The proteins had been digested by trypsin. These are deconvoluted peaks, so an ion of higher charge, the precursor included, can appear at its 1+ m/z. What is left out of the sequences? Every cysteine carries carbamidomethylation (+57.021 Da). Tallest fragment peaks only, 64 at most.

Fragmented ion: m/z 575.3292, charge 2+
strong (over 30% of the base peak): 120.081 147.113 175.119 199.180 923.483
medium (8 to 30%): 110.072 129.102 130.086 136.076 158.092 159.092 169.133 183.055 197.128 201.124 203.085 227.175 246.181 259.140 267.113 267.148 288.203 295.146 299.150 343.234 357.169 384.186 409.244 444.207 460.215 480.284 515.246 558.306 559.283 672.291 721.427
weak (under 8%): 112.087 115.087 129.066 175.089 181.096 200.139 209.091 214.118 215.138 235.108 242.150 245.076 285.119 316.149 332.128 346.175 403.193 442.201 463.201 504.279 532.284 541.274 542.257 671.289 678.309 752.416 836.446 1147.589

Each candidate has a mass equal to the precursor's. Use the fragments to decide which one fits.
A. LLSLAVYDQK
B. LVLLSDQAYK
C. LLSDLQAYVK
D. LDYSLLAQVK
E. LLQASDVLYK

Answer: C, LLSDLQAYVK.

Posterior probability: 99%
Assigned peaks:
y1-H2O+ 129.102
y1-NH3+ 130.086
imm(Y) 136.076
y1+ 147.113
a2+ 199.180
b2+ 227.175
y2+ 246.181
int(LSD) 316.149
y3+ 409.244
int(SDLQ) 444.207
y4+ 480.284
y6+ 721.427
y7+ 836.446
y8+ 923.483